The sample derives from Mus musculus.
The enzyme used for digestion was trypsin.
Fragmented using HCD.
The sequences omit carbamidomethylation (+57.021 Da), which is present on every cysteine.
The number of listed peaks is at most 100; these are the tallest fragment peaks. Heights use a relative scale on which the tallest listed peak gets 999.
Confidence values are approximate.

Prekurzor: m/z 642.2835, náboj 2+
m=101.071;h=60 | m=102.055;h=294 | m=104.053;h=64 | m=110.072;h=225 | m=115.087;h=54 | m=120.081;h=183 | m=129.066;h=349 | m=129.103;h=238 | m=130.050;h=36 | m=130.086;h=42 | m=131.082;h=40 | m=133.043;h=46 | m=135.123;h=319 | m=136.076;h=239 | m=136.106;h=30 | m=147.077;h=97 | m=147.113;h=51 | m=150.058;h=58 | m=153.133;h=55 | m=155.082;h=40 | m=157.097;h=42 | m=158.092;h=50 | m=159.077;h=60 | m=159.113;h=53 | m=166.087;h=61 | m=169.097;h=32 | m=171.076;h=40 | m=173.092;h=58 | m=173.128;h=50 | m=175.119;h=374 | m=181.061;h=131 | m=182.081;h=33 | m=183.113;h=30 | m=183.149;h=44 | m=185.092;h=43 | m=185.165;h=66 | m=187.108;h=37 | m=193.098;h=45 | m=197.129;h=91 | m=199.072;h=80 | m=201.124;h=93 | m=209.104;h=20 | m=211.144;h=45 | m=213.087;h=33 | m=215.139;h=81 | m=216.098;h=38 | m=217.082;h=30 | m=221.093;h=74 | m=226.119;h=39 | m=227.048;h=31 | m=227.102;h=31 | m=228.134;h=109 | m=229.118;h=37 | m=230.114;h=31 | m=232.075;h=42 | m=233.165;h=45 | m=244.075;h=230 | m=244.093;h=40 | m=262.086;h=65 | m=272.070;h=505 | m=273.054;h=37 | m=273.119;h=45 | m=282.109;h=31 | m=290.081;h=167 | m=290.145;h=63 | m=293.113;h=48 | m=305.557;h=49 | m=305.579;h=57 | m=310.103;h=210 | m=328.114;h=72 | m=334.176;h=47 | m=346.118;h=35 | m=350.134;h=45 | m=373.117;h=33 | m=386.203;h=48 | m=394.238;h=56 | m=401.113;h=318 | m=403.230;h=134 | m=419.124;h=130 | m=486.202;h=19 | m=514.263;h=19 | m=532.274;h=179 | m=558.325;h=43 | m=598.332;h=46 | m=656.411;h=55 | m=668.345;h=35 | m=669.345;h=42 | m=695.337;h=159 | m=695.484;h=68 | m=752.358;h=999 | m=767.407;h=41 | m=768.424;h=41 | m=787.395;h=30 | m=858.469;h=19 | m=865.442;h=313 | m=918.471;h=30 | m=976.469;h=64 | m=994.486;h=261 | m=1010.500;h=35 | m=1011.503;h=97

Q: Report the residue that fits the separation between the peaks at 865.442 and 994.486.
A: The peaks are 129.044 apart, matching glutamate (E) with residue mass 129.043.

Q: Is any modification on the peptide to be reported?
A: Modifications to report: none.

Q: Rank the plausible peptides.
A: ECEIGYELDR (confidence 99%)

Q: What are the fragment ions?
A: 102.06 is a1+, 133.04 is immonium C(cam), 136.08 is immonium Y, 158.09 is y1-NH3+, 175.12 is y1+, 193.10 is internal GY-CO, 201.12 is internal LD-CO, 221.09 is internal GY, 229.12 is internal LD, 262.09 is a2+, 272.07 is b2-H2O+, 273.12 is y2-NH3+, 290.08 is b2+, 290.15 is y2+, 293.11 is internal YE, 334.18 is internal IGY, 350.13 is internal GYE, 386.20 is y3-NH3+, 401.11 is b3-H2O+, 403.23 is y3+, 419.12 is b3+, 514.26 is y4-H2O+, 532.27 is y4+, 695.34 is y5+, 752.36 is y6+, 865.44 is y7+, 976.47 is y8-H2O+, 994.49 is y8+

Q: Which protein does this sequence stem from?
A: Fibrillin-1 (Fbn1, Q61554), residues 1473 to 1482.

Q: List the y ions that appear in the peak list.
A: y1, y2, y3, y4, y5, y6, y7 and y8.